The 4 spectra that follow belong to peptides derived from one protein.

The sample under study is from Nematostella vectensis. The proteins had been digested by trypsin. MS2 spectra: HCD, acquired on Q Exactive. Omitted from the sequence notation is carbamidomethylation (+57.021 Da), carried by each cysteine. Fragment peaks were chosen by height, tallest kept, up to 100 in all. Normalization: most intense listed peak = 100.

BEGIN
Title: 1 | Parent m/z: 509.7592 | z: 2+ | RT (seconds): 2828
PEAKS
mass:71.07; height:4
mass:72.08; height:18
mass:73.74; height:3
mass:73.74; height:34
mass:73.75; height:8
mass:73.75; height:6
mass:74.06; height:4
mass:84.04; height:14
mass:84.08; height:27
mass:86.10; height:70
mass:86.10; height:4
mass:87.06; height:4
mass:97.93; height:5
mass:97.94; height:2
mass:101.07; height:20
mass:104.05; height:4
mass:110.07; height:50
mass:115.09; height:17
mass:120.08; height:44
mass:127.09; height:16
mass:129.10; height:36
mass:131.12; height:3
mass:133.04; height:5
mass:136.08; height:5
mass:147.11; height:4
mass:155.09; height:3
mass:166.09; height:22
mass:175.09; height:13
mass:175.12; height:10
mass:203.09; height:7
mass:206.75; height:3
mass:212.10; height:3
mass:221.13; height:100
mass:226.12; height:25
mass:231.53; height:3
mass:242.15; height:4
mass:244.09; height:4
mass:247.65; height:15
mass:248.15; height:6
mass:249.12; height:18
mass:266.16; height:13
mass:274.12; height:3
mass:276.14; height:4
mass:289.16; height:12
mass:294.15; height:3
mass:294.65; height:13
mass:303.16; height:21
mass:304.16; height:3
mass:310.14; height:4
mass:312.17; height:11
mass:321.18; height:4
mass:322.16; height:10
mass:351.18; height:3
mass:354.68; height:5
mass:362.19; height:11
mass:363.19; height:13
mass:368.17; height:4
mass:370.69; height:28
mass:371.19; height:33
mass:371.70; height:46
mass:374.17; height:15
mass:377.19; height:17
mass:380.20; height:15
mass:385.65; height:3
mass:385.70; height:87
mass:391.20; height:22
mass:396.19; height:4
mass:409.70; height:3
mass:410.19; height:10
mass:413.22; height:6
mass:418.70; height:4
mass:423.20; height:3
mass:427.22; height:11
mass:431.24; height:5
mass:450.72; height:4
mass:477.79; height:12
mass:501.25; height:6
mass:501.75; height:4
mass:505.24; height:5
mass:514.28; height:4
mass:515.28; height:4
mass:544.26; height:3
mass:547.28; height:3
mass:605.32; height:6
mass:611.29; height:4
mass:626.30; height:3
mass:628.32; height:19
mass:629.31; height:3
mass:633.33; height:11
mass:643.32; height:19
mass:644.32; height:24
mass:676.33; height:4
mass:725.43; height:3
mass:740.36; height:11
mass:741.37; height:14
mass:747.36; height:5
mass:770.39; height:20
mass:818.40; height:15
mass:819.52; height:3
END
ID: TFHKNPQF
Reliability: secure, 99%
Ion assignments:
ion	m/z
a1	74.06
imm Q-NH3	84.04
imm K-NH3	84.08
imm N	87.06
imm Q	101.07
imm H	110.07
imm F	120.08
y1	166.09
a2	221.13
b2	249.12
y2-H2O	276.14
y2	294.15
b6-NH3²⁺	354.68
b6²⁺	363.19
b3-H2O	368.17
y3-NH3	374.17
y6-NH3²⁺	377.19
int(HKN)	380.20
y6²⁺	385.70
y3	391.20
b7-NH3²⁺	418.70
b7²⁺	427.22
y7-NH3²⁺	450.72
precursor-NH3²⁺	501.25
y4	505.24
b4	514.28
b5-NH3	611.29
b5	628.32
y5	633.33
y6	770.39

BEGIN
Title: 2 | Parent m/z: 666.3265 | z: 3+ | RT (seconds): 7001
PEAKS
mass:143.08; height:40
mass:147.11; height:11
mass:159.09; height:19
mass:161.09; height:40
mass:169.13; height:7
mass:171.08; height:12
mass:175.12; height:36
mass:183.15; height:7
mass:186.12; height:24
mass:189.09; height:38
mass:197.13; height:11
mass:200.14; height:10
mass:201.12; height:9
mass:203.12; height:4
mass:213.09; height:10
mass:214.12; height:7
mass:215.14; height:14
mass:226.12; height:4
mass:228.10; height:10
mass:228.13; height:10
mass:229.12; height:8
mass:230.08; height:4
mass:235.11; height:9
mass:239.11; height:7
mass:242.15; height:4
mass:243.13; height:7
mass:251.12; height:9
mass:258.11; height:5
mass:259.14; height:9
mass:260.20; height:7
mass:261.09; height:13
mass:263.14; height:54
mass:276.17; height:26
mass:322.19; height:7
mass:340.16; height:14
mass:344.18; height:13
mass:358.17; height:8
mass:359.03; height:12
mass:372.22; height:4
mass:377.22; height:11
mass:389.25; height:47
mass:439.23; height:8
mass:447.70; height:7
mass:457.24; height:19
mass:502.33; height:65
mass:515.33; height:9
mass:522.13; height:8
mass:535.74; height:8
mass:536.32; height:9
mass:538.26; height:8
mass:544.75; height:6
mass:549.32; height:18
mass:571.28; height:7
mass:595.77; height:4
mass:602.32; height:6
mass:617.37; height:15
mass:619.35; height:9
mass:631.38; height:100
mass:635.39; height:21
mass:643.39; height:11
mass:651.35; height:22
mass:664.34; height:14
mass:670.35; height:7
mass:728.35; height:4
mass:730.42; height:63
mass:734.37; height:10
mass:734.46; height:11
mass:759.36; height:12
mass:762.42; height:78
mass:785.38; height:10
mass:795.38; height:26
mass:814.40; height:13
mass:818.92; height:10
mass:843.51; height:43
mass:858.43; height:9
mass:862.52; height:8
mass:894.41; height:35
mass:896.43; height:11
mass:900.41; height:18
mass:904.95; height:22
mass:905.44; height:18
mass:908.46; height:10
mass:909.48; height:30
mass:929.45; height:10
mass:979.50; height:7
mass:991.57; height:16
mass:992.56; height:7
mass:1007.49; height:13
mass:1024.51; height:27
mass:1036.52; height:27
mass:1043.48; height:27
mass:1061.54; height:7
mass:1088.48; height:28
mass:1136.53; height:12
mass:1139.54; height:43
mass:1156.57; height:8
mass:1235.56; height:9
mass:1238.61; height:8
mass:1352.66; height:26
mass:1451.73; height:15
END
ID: STGDGKVNVDDFMEILTR
Reliability: secure, 99%
Ion assignments:
ion	m/z
a2	161.09
b2-H2O	171.08
y1	175.12
y3-H2O²⁺	186.12
b2	189.09
int(LT-H2O)	197.13
int(VN)	214.12
int(LT)	215.14
b3-H2O	228.10
int(GDG)	230.08
int(EI)	243.13
y2-NH3	259.14
int(ME)	261.09
y2	276.17
int(GDGK)	358.17
y3-NH3	372.22
y3	389.25
y4	502.33
b11-H2O²⁺	535.74
b11²⁺	544.75
y5	631.38
b8	759.36
y6	762.42
y14²⁺	818.92
b9	858.43
y16-NH3²⁺	896.43
y16²⁺	904.95
y7	909.48
y8-NH3	1007.49
y8	1024.51
b11	1088.48
y9	1139.54
b12	1235.56
y10	1238.61
y11	1352.66
y12	1451.73

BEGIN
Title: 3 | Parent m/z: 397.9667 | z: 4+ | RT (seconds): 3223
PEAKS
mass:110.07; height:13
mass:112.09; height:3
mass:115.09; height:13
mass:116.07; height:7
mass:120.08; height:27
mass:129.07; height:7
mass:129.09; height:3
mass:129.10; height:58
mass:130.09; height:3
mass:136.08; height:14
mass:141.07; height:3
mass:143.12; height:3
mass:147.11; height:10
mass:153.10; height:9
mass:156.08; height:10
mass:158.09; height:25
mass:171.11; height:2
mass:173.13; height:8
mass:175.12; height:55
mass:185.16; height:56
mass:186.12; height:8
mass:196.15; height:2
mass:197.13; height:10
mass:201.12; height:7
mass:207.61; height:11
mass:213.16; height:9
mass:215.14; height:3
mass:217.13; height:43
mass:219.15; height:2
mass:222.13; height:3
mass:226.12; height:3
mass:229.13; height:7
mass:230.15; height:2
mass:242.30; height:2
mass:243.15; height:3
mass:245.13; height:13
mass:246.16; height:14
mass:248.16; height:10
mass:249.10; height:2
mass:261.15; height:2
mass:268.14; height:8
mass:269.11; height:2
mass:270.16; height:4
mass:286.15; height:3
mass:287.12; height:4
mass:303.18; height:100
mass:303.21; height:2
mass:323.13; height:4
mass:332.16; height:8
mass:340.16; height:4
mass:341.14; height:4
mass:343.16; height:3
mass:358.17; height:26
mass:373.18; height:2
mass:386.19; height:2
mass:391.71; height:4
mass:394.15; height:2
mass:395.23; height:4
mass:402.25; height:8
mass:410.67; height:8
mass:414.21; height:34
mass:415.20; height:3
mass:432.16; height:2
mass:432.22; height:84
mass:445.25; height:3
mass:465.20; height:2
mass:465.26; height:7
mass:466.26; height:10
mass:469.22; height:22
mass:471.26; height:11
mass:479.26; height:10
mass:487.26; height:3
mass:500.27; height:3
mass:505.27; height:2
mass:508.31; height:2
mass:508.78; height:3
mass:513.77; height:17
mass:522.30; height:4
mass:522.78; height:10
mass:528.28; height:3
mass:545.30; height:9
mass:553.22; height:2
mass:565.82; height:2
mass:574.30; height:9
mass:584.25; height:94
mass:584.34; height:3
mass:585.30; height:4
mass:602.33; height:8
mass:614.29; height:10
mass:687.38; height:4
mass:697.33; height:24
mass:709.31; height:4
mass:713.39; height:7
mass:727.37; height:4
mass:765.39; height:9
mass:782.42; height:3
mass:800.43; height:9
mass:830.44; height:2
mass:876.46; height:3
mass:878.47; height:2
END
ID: KNDLGGKPFSLEGAR
Reliability: secure, 99%
Ion assignments:
ion	m/z
imm R-NH3	112.09
imm F	120.08
int(GA)	129.07
int(LG-CO)	143.12
y1-NH3	158.09
int(LG)	171.11
int(SL-CO)	173.13
y1	175.12
int(GK)	186.12
int(SL)	201.12
y4-H2O²⁺	207.61
int(PF-CO)	217.13
b2-NH3	226.12
y2-NH3	229.13
b2	243.15
int(PF)	245.13
y2	246.16
y3-NH3	286.15
y3	303.18
int(PFS)	332.16
b3-H2O	340.16
b3-NH3	341.14
int(NDL)	343.16
b3	358.17
y4-H2O	414.21
y4	432.22
int(PFSL)	445.25
b4	471.26
b9²⁺	479.26
b10-H2O²⁺	513.77
b10²⁺	522.78
b5	528.28
y5	545.30
b6	585.30
b7	713.39
y8	876.46

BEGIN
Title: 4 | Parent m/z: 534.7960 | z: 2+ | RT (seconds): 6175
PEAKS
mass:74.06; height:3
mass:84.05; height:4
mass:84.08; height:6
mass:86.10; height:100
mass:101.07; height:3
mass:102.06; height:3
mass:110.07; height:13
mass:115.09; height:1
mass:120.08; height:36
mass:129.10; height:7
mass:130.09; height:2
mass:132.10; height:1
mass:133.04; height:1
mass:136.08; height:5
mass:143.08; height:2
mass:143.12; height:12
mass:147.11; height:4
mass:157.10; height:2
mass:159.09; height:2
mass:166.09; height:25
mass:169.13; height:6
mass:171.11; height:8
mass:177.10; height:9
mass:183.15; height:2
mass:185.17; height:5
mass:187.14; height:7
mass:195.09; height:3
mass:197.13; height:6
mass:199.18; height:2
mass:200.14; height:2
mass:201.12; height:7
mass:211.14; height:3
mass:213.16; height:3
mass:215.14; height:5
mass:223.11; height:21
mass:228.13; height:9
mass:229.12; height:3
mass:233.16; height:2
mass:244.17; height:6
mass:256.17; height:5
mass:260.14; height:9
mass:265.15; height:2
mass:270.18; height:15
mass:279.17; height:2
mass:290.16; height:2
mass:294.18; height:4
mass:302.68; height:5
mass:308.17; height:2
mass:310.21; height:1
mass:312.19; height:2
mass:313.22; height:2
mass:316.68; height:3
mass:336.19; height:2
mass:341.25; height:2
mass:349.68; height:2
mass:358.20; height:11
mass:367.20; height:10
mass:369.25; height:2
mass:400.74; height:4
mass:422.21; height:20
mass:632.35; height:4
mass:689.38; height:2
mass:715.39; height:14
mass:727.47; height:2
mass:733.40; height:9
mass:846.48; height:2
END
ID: HGINPLTIGF
Reliability: secure, 99%
Ion assignments:
ion	m/z
imm T	74.06
imm L/I	86.10
imm H	110.07
imm F	120.08
int(GI-CO)	143.12
y1	166.09
int(GI)	171.11
int(PL-CO)	183.15
int(LT-CO)	187.14
b2	195.09
int(LT-H2O)	197.13
int(IN-CO)	200.14
int(PL)	211.14
int(LT)	215.14
y2	223.11
int(IN)	228.13
b5²⁺	260.14
b3-H2O	290.16
int(PLT-H2O)	294.18
b3	308.17
int(PLT)	312.19
b6²⁺	316.68
y3	336.19
b7-H2O²⁺	358.20
b7²⁺	367.20
b4	422.21
b6	632.35
b7-H2O	715.39
b7	733.40
b8	846.48

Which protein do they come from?
Uncharacterized protein (NEMVEDRAFT_v1g243450, A7S7W7).

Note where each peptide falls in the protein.
TFHKNPQF (358-365), HGINPLTIGF (397-406), KNDLGGKPFSLEGAR (541-555), STGDGKVNVDDFMEILTR (628-645).

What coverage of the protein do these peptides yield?
The coverage comes to 51 of 678 residues, or 8%.